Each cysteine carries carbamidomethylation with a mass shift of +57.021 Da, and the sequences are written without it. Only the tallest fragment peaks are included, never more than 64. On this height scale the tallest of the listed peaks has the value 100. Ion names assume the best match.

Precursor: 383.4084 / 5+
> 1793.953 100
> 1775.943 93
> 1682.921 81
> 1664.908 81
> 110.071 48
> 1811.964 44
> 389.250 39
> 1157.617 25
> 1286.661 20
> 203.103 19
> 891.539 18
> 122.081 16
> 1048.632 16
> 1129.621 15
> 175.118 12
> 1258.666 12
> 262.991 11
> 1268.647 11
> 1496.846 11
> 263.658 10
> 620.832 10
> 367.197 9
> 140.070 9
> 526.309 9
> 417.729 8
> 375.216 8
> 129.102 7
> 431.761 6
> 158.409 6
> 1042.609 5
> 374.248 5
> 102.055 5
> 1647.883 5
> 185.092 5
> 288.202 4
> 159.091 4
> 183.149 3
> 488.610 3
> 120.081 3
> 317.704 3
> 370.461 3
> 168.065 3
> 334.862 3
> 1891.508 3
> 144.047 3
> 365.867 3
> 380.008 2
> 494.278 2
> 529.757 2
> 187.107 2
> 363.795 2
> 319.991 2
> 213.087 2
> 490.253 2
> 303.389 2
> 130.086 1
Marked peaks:
- y1 +R, 175.12
- y2 +L, 288.20
- y3 +T, 389.25
- y4 +H, 526.31
- y4^2, 263.66
- y9, 1048.63
- y12 +YRE, 1496.85
- y13 +W, 1682.92
- y14 +E, 1811.96
- y13-H2O, 1664.91
- y14-H2O, 1793.95
- b2-H2O, 213.09
- a2, 203.10
- E immonium, 102.06
- H immonium, 110.07
- W immonium, 159.09
Peptide: TEWYREGRVPLHTLR - secure, 99%
Modified residues: none; Formula: C86H133N27O23; Calculated monoisotopic mass: 1912.0068 Da; Precursor mass error: -0.6 ppm; Intensity explained: 58%; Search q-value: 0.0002; Source protein: Small ribosomal subunit protein uS3 (rpsC, P0A7V5); Location: 165-179; Neutral mass: 1912.006 Da; Order taken from the database: Y4-E6, G7-L11

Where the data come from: Sampled organism(s): Escherichia coli. Experimental condition: strain: chi1488 (minicell-producing); material: minicells (cell poles); extract: anti-GFP pull-down of MS2-GFP-bound RNA, on-bead tryptic digest. Digestion of the proteins employed trypsin. MS used: Q Exactive Plus. Fragment peaks have been charge-reduced to 1+ wherever their charge could be determined.